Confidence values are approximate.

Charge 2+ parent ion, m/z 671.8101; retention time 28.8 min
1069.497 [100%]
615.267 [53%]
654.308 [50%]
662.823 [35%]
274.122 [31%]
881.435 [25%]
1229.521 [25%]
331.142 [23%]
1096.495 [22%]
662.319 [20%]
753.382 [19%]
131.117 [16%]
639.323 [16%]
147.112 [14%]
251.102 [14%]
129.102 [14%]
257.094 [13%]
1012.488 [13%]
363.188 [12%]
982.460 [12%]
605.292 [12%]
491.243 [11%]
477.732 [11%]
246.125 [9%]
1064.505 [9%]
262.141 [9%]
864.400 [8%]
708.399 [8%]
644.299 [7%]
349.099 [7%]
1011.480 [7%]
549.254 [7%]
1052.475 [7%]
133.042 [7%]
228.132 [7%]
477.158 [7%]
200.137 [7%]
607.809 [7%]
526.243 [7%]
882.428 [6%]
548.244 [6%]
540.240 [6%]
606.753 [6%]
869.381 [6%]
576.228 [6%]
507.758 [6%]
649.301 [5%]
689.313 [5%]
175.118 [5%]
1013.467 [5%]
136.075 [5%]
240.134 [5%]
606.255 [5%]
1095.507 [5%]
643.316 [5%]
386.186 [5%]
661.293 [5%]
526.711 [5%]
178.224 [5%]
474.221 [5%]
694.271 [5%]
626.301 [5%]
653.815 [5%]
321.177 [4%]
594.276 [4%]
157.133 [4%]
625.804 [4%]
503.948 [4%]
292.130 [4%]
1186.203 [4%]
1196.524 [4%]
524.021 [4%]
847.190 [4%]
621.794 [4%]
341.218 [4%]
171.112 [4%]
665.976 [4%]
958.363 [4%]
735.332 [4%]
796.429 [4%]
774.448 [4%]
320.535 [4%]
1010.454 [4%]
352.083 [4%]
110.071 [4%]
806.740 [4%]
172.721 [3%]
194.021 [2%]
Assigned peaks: {"y1+": 147.112, "y2+": 262.141, "y3+": 363.188, "y4+": 491.243, "y5+": 654.308, "y6+": 753.382, "y7+": 881.435, "y8+": 1012.488, "y9+": 1069.497, "y10+": 1229.521, "y10++": 615.267, "b2+": 274.122, "b3+": 331.142, "b6+": 689.313, "b10+": 1196.524, "y1-H2O+": 129.102, "y4-NH3+": 474.221, "y7-NH3+": 864.400, "y9-NH3+": 1052.475, "y9-H2O++": 526.243, "y10-H2O++": 606.255, "y10-NH3++": 606.753, "a2+": 246.125, "internal-QV-CO": 200.137, "internal-QV": 228.132, "internal-YQ": 292.130, "internal-C[+57.0215]GM": 349.099, "internal-C[+57.0215]GMQ": 477.158, "imm(C(cam))": 133.042, "imm(Y)": 136.075}
First choice: IC[+57.0215]GMQVYQTDK (99%)
PTMs: carbamidomethylation on C2
Calculated mass: 1341.6057 Da
Precursor mass error: -0.0 ppm
Cleavages seen: 10 of 10
Order not shown by the fragments: none

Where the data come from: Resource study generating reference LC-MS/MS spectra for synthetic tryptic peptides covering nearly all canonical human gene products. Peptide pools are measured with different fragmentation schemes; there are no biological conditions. Sample details: run type: standard. MS/MS fragmentation: HCD. The sample consists of synthetic peptides.